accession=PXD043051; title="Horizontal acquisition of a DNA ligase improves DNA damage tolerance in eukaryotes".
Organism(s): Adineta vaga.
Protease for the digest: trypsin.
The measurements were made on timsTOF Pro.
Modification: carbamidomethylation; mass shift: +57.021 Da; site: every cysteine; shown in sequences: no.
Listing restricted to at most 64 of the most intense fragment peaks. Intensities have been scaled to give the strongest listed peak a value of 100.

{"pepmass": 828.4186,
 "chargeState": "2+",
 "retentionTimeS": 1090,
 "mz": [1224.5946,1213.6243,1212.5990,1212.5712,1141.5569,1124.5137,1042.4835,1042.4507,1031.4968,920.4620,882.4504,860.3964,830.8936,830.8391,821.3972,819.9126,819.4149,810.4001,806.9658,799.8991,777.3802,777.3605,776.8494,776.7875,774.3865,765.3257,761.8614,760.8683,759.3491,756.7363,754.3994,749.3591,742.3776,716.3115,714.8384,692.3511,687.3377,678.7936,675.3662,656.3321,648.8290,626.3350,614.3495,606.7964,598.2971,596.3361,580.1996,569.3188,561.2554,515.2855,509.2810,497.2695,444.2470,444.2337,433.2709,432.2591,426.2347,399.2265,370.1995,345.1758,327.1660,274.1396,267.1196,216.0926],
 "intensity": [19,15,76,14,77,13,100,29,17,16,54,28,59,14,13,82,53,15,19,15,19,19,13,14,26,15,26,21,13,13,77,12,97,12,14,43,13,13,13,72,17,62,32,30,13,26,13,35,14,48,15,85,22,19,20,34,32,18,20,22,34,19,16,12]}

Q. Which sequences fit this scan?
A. TATAVAVCQQGHGSIR
Est. probability: 99%

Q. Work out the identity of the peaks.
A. 432.2591: y4, 569.3188: y5, 626.3350: y6, 754.3994: y7, 882.4504: y8, 1042.4835: y9, 1141.5569: y10, 1212.5990: y11, 606.7964: y11++, 656.3321: y12++, 742.3776: y14++, 274.1396: b3, 345.1758: b4, 444.2470: b5, 515.2855: b6, 614.3495: b7, 774.3865: b8, 1224.5946: b12, 1124.5137: y10-NH3, 598.2971: y11-NH3++, 327.1660: b4-H2O, 426.2347: b5-H2O, 497.2695: b6-H2O, 596.3361: b7-H2O, 819.4149: parent-H2O++, 819.9126: parent-NH3++

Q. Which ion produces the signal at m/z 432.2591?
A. The signal at m/z 432.2591 corresponds to y4, namely the last 4 residues (GSIR), charge 1+.

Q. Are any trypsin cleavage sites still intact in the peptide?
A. The peptide contains none.

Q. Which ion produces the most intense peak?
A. Ion: y9. m/z: 1042.4835. Corresponds to the last 9 residues (CQQGHGSIR), charge 1+.